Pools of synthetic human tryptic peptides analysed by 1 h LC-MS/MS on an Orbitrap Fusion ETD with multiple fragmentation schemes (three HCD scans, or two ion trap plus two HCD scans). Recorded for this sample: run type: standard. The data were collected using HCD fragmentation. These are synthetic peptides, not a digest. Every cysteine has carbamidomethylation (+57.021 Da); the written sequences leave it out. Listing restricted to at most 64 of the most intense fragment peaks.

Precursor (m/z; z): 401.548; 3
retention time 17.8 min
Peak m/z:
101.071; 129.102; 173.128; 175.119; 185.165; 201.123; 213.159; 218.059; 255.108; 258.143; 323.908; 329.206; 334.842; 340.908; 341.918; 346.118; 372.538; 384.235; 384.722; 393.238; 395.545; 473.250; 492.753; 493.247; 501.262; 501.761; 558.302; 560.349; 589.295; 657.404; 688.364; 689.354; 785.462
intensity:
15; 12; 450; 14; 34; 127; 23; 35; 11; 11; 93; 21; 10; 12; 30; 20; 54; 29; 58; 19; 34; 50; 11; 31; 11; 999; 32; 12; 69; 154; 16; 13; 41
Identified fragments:
175.12  y1
560.35  y5
657.40  y6
329.21  y6^2
785.46  y7
393.24  y7^2
473.25  y8^2
501.76  y9^2
334.84  y9^3
558.30  y10^2
372.54  y10^3
201.12  b2
258.14  b3
384.72  y7-NH3^2
492.75  y9-H2O^2
493.25  y9-NH3^2
173.13  a2
395.55  parent-H2O^3
218.06  int. GC
346.12  int. GCQ
101.07  immonium Q
Likeliest peptide: SLGCQPSGLKR
Reliability: 99%
PTMs: only the fixed ones; Calculated mass: 1201.6237 Da; Backbone bonds with an ion: 7 of 10; Measured neutral mass: 1201.622 Da